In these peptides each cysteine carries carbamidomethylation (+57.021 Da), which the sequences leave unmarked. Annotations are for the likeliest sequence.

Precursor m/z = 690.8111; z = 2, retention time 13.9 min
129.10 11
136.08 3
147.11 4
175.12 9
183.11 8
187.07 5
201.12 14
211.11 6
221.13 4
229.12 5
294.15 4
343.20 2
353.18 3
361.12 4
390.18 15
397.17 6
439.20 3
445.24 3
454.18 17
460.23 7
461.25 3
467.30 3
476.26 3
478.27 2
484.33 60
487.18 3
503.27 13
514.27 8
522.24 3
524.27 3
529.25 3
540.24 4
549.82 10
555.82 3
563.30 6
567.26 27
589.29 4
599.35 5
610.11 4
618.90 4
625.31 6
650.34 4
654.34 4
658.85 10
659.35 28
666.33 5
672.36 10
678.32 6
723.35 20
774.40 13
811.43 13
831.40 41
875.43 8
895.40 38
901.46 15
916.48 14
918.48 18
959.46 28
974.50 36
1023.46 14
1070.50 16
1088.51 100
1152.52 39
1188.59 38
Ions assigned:
129.10 → y_1-H2O
147.11 → y_1
201.12 → a_2
211.11 → b_2-H2O
229.12 → b_2
294.15 → y_2
390.18 → y_3-CH4SO
397.17 → b_4-H2O
439.20 → y_8-H2O++
454.18 → y_3
503.27 → y_4-CH4SO
567.26 → y_4
659.35 → y_6-CH4SO
666.33 → y_5
723.35 → y_6
831.40 → y_8-CH4SO
895.40 → y_8
959.46 → y_10-CH4SO
1023.46 → y_10
1088.51 → y_11-CH4SO
Proposed peptides:
#1 EVEGAGDGVLCM[Oxidation]K - 0.99
Mods: oxidation on M12
Formula: C55H93N15O22S2
Calculated mass: 1379.6061 Da
Precursor mass error: +1.1 ppm
Backbone bonds with an ion: 9 of 12
Protein match: Acetyl-coenzyme A synthetase (PPAR00522_LOCUS11893, A0A6U0VSC6)
Order taken from the database: E1-V2, G4-A5, G6-D7

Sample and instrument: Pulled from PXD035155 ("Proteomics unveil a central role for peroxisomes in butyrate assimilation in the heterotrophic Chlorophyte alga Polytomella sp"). Organism of origin: Polytomella sp. SAG 198.80. Sample conditions: strain: SAG 198.80; material: cells; medium: HAP medium with acetate (1 gC/L); time: exponential growth phase. Proteins were digested with trypsin. The mass spectrometer used for acquisition was Q Exactive HF.